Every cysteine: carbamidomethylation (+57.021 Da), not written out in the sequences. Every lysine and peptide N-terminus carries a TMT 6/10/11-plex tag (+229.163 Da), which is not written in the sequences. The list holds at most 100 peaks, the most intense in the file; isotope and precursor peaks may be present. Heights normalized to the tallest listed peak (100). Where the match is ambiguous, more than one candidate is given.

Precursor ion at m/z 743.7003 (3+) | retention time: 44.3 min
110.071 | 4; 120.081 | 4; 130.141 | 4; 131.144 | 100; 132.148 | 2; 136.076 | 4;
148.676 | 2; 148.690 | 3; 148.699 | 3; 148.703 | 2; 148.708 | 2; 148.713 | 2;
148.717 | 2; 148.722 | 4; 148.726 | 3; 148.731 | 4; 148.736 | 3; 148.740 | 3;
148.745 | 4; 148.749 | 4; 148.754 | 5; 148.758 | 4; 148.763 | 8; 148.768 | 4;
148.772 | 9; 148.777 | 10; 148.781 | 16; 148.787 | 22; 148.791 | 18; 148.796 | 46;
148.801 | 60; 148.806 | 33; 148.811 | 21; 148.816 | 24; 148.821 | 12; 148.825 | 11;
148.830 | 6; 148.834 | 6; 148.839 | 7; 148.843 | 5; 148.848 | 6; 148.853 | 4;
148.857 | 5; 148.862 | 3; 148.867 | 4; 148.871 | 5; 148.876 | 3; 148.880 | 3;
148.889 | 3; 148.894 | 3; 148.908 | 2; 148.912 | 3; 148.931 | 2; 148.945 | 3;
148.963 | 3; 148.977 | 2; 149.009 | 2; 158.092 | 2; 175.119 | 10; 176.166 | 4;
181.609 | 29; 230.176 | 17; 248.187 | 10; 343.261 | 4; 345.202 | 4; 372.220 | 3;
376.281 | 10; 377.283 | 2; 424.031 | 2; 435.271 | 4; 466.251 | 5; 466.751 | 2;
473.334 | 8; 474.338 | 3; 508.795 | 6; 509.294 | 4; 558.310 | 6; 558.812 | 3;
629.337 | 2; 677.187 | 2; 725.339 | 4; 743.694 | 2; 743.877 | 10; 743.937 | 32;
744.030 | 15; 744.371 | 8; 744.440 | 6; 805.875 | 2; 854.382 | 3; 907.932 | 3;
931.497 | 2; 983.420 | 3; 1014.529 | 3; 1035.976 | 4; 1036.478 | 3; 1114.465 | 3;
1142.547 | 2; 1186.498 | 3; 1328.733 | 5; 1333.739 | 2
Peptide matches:
1. IRDEMGLAMEEGCGIYR: probable
Mods: only the fixed ones; Molecular formula: C90[13C]4H154N25[15N]O30S3; Calculated mass: 2228.0591 Da; Precursor error: +9.0 ppm; Backbone bonds with an ion: 8 of 16; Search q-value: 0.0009; Stretches of unproven order: R2-E4, M5-G6, L7-A8, G12-Y16
Assignments:
ion	m/z
y1	175.119
y6	725.339
y7	854.382
y8	983.420
y9	1114.465
b1	343.261
b4 2+	372.220
b6	931.497
b6 2+	466.251
b8 2+	558.310
y1-NH3	158.092
prec 3+	743.694
imm. Y	136.076
tag reporter	130.141
tag reporter	131.144
tag reporter isotope	132.148
b6 2+ isotope	466.751
b8 2+ isotope	558.812

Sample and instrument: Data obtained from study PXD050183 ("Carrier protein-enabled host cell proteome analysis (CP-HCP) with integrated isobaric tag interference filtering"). The biological source of the sample is Escherichia coli. Recorded for this sample: strain: DH5-alpha; material: cell lysate digest; medium: LB broth. Digestion of the proteins employed trypsin. MS instrument: Orbitrap Fusion | fragmentation: HCD.